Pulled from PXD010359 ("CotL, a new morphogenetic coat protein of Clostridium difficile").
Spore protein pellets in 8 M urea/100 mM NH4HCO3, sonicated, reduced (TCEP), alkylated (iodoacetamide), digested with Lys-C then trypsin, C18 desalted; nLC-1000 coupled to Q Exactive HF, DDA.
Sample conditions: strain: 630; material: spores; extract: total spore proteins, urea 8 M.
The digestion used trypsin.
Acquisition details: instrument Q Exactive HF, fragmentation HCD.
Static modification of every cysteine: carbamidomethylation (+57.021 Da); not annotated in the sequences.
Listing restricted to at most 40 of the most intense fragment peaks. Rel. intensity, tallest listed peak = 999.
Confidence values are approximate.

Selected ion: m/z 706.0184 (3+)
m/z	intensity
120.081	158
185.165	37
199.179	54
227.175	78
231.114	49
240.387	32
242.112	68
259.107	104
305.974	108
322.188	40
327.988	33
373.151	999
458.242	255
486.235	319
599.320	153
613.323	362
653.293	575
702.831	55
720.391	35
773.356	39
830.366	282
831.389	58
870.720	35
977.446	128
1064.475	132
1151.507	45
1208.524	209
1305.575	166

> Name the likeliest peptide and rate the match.
[Gln->pyro-Glu]-QFNLLLVPGSSFGCPGHFR
ID confidence: 0.99

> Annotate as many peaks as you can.
- y2, 322.188
- y5, 613.323
- y6, 773.356
- y7, 830.366
- y8, 977.446
- y9, 1064.475
- y10, 1151.507
- y11, 1208.524
- y12, 1305.575
- y12++, 653.293
- y13++, 702.831
- b2, 259.107
- b3, 373.151
- b4, 486.235
- b5, 599.320
- a2, 231.114
- a4, 458.242
- internal-LL-CO, 199.179
- internal-LL, 227.175
- internal-PGS, 242.112
- immonium F, 120.081